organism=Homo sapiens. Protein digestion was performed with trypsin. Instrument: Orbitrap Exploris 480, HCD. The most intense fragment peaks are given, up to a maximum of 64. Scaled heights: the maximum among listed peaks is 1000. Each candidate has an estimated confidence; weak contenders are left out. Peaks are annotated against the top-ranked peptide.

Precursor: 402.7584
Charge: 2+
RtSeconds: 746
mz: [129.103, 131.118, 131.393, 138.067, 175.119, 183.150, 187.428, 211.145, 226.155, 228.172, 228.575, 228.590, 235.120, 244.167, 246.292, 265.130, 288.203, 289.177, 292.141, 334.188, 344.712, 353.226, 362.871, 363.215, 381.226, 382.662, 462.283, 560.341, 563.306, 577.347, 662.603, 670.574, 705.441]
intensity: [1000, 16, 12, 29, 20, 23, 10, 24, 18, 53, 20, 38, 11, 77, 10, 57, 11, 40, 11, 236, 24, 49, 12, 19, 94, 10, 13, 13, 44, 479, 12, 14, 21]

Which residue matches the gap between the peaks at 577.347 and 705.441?
The gap equals 128.094 and corresponds to lysine (K), which has a residue mass of 128.095.

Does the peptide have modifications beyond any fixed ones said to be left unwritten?
None to report.

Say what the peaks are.
244.167 → y2+ +PK
381.226 → y3+ +H
577.347 → y5+ +PV
289.177 → y5++
705.441 → y6+ +K
353.226 → y6++
228.172 → b2+ +VK
129.103 → y1-H2O+
226.155 → y2-H2O+
363.215 → y3-H2O+
462.283 → y4-H2O+
344.712 → y6-NH3++
211.145 → b2-NH3+
334.188 → internal PVH

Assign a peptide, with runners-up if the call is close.
VKPVHPK [90%]

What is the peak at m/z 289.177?
The annotation at m/z 289.177 is y5++, which stands for the last 5 residues (PVHPK), charge 2+.